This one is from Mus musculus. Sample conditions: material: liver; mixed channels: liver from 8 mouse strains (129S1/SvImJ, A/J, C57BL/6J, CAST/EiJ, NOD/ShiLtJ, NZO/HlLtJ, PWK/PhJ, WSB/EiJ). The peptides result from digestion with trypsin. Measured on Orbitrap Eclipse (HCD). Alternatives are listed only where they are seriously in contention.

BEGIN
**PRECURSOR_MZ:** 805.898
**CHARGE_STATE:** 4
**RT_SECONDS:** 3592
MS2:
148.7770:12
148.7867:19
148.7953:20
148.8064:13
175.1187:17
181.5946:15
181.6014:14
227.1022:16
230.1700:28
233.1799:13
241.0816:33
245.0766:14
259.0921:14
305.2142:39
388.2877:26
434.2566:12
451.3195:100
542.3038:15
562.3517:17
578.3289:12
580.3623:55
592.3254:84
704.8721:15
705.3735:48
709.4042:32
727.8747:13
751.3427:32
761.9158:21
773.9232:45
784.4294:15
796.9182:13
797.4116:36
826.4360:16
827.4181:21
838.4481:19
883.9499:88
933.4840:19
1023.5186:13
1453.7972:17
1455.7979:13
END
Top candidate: (tmtpro)-ESDDK(tmtpro)PEIEDVGSDEEEEEK(tmtpro)
Chance of being right: 99%
Formula: C116[13C]21H217N25[15N]6O56
Bond coverage: 12 of 19
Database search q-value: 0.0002
Taxon: Mus musculus
Stretches of unproven order: S2-D4, P6-E7, G12-E16
Assigned peaks: y1+ = 451.3195, b10++ = 883.9499, b5++ = 592.3254, y2+ = 580.3623, b7++ = 705.3735, tag ion = 305.2142, int(EE-H2O) = 241.0816, y3+ = 709.4042, b4+ = 751.3427, b8++ = 761.9158, y4+ = 838.4481, b11++ = 933.4840, y2-H2O+ = 562.3517, b9++ = 826.4360, int(PE) = 227.1022, int(EE) = 259.0921, int(ED) = 245.0766, b1+ = 434.2566